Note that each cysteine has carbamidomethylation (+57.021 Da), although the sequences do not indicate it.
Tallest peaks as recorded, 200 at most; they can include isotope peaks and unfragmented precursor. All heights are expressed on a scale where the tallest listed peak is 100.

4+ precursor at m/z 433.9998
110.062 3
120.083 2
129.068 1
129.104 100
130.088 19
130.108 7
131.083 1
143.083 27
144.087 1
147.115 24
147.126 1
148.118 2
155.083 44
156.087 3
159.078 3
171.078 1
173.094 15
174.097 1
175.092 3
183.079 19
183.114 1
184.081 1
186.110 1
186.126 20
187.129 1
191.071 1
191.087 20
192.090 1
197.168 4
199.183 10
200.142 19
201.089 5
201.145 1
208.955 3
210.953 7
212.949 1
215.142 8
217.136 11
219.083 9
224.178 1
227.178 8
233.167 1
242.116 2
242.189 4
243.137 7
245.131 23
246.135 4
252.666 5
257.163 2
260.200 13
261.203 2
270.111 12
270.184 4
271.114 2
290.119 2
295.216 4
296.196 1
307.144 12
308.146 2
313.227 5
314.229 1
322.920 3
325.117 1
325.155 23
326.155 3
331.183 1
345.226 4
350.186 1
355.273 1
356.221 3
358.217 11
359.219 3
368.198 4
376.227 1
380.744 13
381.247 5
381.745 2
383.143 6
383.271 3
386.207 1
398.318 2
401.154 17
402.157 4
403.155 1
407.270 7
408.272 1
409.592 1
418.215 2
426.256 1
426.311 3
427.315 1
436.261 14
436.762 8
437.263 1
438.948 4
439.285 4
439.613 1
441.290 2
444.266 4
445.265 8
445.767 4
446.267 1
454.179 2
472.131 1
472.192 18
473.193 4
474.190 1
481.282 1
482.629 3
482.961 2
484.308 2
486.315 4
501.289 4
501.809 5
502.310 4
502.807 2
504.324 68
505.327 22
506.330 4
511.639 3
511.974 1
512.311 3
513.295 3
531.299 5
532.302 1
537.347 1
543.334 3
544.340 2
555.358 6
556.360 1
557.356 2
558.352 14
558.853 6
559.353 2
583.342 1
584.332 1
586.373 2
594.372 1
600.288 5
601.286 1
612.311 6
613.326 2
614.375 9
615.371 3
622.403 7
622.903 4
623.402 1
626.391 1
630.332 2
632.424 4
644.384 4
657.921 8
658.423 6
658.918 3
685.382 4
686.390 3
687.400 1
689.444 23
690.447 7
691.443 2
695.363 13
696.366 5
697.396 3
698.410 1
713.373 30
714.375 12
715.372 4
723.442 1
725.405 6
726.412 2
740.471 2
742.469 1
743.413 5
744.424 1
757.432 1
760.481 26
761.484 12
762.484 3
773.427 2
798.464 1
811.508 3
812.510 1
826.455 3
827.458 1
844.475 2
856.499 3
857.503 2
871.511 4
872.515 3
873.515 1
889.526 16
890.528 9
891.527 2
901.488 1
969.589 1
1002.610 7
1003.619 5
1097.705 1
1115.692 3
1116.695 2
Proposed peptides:
- (+42.01)-YNAARLLEAGKPFIK - 90%
Molecular formula: C81H129N21O21
Calculated mass: 1731.9672 Da
Precursor error: +1.7 ppm
Matched intensity: 43%
Organism: Homo sapiens
Observed mass: 1731.970 Da
Order taken from the database: Y1-R5
Peaks accounted for: 129.104 y1-H2O | 504.324 y4 | 760.481 y7 | 147.115 y1 | 689.444 y6 | 505.327 y4 M+1 | 130.088 y1-NH3 | 889.526 y8 | 558.352 y10(2+) | 436.261 y8-H2O(2+) | 260.200 y2 | 380.744 y7(2+) | 761.484 y7 M+1 | 358.217 internal PFI | 890.528 y8 M+1 | 436.762 y8-H2O(2+) M+1 | 445.265 y8(2+) | 690.447 y6 M+1 | 1002.610 y9 | 407.270 y3 | 130.108 y1-H2O M+1 | 558.853 y10(2+) M+1 | 381.247 y7(2+) M+1 | 252.666 y4(2+) | 1003.619 y9 M+1 | 501.809 y9(2+) | 502.310 y9(2+) M+1 | 242.189 y2-H2O | 445.767 y8(2+) M+1 | 871.511 y8-H2O | 506.330 y4 M+2 | 486.315 y4-H2O | 345.226 y6(2+) | 632.424 y5 | 1115.692 y10 | 359.219 internal PFI M+1 | 762.484 y7 M+2 | 356.221 internal LLE | 872.515 y8-H2O M+1 | 1116.695 y10 M+1 | 891.527 y8 M+2 | 257.163 internal AGK | 261.203 y2 M+1 | 559.353 y10(2+) M+2 | 148.118 y1 M+1 | 120.083 imm(F) | 844.475 b7 | 502.807 y9(2+) M+2 | 437.263 y8-H2O(2+) M+2 | 408.272 y3 M+1 | 386.207 internal EAGK | 873.515 y8-H2O M+2 | 446.267 y8(2+) M+2

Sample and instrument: Material from Homo sapiens was analysed. Fragmented using HCD.